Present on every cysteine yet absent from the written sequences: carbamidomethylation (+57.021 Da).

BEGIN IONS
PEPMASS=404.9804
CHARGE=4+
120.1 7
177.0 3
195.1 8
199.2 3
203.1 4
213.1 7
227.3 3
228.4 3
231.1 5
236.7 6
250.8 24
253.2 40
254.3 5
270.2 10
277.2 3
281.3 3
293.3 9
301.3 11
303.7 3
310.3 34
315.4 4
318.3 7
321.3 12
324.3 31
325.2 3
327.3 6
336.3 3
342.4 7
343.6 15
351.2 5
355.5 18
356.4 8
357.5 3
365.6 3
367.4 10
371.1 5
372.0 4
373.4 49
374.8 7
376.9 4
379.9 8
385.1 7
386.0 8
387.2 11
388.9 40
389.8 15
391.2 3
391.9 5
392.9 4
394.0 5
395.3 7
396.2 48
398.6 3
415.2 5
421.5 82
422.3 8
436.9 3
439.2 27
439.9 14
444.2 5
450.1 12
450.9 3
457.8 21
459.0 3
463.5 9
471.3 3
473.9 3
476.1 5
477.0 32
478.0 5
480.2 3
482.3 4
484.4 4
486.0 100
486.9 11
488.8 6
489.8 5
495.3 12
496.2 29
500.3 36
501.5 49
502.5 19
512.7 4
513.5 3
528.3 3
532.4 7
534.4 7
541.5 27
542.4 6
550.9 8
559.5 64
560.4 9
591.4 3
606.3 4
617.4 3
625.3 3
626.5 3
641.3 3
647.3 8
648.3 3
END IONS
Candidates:
1. IRTEFEAEGIKVPK: high, 99%
Modifications: none
Monoisotopic mass: 1615.8934 Da
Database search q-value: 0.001
Taxon: Chlamydomonas reinhardtii
Stretches of unproven order: I1-R2, T3-E4, G9-I10, K11-K14
What each peak is: {"immonium F": 120.1, "b4 2+": 250.8, "b2": 270.2, "y6 2+": 321.3, "b5 2+ or y9 3+": 324.3, "y10 3+": 373.4, "y7 2+": 386.0, "b6 2+": 388.9, "y8 2+": 421.5, "y12 3+": 450.1, "y4": 471.3, "y9 2+": 486.0, "b4": 500.3, "y10 2+": 559.5, "b5": 647.3, "b5 isotope": 648.3}

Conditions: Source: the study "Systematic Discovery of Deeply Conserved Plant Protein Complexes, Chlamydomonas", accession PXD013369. The material is from Chlamydomonas reinhardtii. Protease for the digest: trypsin. Fragments were measured at unit resolution, so match them within 0.5 m/z.